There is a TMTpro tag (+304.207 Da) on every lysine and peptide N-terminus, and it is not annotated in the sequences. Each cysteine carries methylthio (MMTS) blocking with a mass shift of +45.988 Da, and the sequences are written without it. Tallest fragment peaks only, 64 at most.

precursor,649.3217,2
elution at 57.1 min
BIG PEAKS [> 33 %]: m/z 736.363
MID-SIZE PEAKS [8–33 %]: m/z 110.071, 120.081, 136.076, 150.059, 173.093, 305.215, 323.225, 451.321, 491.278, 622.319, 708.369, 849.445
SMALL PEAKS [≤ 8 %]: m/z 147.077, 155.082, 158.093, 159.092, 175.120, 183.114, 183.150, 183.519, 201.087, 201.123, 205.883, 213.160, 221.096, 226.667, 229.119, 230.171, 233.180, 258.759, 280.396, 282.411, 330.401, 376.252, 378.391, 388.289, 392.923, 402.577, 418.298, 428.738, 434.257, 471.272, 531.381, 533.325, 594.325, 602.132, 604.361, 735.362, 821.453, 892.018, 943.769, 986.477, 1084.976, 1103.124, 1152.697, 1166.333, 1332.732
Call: EGMNIVEAM
How sure: firm, 99%
Elemental formula: C48[13C]7H93N11[15N]2O18S2
Theoretical neutral mass: 1296.6378 Da
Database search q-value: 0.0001
Protein's organism: Homo sapiens
Precursor neutral mass: 1296.629 Da
Order not fixed by the main ion series: V6-E7
Peak assignments: 736.363 (b4), 150.059 (y1), 491.278 (b2), 849.445 (b5), 622.319 (b3), 305.215 (cleaved tag), 708.369 (a4), 173.093 (int EA-28), 434.257 (b1), 201.123 (int VE-28), 221.096 (y2), 821.453 (a5), 201.087 (int EA), 594.325 (a3), 229.119 (int VE), 213.160 (int IV)

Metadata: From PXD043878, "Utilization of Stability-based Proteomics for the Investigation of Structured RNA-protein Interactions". The origin of the sample is Homo sapiens. Sample details: strain: LNCaP; material: nuclear lysate. For digestion, trypsin was used. Fragmentation: HCD; instrument: Orbitrap Exploris 480.